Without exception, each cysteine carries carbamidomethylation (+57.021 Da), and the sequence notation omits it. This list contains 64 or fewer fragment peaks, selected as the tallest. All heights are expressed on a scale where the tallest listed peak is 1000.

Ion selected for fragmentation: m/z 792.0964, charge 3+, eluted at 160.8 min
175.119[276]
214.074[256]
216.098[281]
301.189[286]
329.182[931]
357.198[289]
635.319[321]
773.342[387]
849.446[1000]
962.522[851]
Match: LSGAIPMGVTATDVVLTITDMLR (confidence 0.60)
Precursor neutral mass: 2373.267 Da
Peak assignments:
y1	175.12
internal SGA	216.10
a4	301.19
b4	329.18
y5	635.32
y7	849.45
y8	962.52

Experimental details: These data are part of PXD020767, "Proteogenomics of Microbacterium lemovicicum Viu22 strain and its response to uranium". The sample is from Microbacterium sp. LEw-1055. The sample: strain: Viu22. The proteins underwent trypsin digestion. Data acquired on Q Exactive HF.